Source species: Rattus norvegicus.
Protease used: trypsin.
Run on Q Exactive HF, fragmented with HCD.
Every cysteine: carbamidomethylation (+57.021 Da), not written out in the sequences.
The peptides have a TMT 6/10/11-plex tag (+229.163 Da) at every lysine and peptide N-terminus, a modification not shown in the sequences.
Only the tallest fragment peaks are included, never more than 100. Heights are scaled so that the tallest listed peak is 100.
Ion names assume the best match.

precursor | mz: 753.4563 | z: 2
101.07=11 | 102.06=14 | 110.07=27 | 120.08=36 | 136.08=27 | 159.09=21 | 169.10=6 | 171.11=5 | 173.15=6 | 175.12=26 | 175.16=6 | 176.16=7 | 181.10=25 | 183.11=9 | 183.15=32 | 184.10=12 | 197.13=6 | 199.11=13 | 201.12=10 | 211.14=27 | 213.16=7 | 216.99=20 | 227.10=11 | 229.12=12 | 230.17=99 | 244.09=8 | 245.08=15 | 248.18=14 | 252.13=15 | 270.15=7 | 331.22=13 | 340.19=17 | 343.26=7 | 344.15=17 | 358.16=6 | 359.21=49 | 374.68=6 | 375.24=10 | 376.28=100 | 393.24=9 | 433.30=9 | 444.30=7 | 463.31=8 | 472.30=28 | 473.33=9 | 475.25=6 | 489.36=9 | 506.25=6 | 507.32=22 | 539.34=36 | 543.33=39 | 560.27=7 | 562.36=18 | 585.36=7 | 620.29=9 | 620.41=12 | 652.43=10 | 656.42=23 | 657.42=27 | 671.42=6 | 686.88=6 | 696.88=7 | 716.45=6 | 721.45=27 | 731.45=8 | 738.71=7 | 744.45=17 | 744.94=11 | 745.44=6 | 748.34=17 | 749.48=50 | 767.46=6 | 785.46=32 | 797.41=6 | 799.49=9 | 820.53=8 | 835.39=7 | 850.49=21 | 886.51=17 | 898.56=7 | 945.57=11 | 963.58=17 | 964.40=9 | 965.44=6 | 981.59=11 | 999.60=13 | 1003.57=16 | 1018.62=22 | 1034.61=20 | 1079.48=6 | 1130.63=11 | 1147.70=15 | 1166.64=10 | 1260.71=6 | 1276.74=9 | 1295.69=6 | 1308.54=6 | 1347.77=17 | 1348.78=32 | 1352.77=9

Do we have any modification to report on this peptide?
Nope.

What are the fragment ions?
376.28: y1, 507.32: y2, 620.41: y3, 721.45: y4, 850.49: y5, 963.58: y6, 1034.61: y7, 1147.70: y8, 359.21: b1, 472.30: b2, 543.33: b3, 656.42: b4, 785.46: b5, 886.51: b6, 999.60: b7, 1130.63: b8, 945.57: y6-H2O, 767.46: b5-H2O, 981.59: b7-H2O, 331.22: a1, 444.30: a2, 744.45: precursor-H2O(2+), 744.94: precursor-NH3(2+), 102.06: immonium E, 230.17: intact tag

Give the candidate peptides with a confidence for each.
ELALETLMK (99%)

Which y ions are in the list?
y1, y2, y3, y4, y5, y6, y7 and y8.